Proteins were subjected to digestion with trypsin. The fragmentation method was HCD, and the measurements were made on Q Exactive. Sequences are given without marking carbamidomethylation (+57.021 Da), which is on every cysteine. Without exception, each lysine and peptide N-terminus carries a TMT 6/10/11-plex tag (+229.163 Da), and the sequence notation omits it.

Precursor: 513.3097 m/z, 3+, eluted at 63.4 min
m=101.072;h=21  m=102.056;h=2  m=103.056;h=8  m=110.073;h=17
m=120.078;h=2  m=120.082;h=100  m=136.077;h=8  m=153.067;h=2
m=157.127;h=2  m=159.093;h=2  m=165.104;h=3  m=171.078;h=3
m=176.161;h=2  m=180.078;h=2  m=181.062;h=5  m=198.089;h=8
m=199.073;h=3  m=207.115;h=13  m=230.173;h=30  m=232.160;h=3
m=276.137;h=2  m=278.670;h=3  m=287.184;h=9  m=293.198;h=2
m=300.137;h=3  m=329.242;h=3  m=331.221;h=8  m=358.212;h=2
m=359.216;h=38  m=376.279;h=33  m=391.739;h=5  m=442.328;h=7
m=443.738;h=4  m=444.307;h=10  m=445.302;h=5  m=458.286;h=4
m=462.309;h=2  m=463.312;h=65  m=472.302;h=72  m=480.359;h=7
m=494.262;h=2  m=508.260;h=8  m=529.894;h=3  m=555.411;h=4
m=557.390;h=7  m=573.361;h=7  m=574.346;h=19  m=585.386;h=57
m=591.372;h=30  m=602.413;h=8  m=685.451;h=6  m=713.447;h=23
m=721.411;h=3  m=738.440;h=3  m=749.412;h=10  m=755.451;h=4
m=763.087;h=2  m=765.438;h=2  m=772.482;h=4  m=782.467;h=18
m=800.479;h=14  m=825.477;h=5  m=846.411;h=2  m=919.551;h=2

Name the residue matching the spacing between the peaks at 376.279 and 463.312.
A gap of 87.033 fits serine (S), residue mass 87.032.

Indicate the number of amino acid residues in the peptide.
Residue count: 9.

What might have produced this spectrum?
ELLQSFQSK [near certain]

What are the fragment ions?
immonium Q 101.072; immonium E 102.056; immonium F 120.082; tag ion 230.173; y2²⁺ 232.160; FQ internal 276.137; y3-H2O²⁺ 287.184; a1 331.221; b1 359.216; y1 376.279; a2 444.307; y2-H2O 445.302; y2 463.312; b2 472.302; a3 557.390; y3-H2O 573.361; y3-NH3 574.346; b3 585.386; y3 591.372; a4 685.451; b4 713.447; y4-NH3 721.411; y4 738.440; a5 772.482; b5-H2O 782.467; b5 800.479; y5 825.477

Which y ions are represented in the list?
y1, y2, y3, y4 and y5.

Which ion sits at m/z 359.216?
m/z 359.216 is b1: the first residue (E), charge 1+.

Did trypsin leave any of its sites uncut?
Zero missed sites.

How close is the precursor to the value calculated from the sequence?
theoretical_mz=513.3045; error=+10.1 ppm.